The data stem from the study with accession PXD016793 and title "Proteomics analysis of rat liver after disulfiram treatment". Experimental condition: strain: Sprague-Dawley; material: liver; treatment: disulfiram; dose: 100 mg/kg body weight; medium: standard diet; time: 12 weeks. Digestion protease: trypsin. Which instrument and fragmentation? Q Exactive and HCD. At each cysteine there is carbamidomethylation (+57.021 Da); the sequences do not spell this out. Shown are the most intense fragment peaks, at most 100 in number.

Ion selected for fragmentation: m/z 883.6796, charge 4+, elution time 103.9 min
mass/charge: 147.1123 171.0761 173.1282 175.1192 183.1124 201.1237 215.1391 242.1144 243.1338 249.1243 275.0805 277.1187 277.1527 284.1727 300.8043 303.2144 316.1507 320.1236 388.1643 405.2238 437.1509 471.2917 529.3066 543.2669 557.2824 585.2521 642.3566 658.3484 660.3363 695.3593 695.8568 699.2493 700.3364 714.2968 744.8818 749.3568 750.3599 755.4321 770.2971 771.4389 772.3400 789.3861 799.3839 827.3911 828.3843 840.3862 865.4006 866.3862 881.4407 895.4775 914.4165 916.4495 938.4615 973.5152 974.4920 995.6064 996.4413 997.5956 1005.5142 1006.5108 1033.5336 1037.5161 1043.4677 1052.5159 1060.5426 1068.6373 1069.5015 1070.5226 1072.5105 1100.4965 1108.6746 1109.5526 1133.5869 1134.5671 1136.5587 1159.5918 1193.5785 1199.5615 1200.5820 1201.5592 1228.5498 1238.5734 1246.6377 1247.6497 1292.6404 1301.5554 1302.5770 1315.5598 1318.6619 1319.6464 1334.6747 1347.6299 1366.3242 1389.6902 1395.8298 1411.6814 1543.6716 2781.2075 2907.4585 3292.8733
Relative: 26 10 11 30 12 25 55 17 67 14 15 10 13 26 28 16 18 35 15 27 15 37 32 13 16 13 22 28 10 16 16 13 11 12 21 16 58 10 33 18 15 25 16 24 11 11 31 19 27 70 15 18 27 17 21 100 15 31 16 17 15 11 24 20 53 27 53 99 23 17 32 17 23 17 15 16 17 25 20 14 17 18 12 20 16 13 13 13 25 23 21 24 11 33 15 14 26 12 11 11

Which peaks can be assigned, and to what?
147.11  y1 +K
284.17  y2 +H
557.28  y4 +SW
895.48  y7 +PQI
1133.59  y9 +TH
1318.66  y11 +GQ
1389.69  y12 +A
695.36  y12++
744.88  y13++ +V
881.44  y15++ +CL
938.46  y16++ +N
1052.52  y18++ +DL
243.13  b2 +IE
827.39  b8
914.42  b9 +S
1043.47  b10 +E
1100.50  b11 +G
1228.55  b12 +Q
1315.56  b13 +S
1543.67  b15 +LD
772.34  b15++
215.14  a2
316.15  int. VSE
388.16  int. LNC
695.86  y12++ iso1

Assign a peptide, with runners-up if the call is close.
IESSSSHVSEGQSLDLNCLVAGQTHPQISWHK
Chance of being right: 99%
Further peaks fit a co-eluting peptide: FGDLSSVSAIM[Oxidation]GNPQVK/2 at m/z 883.44, with b3 320.12, y4 471.29, y6 642.36, y7 789.39, y9 973.52, y10 1060.54, y12 1246.64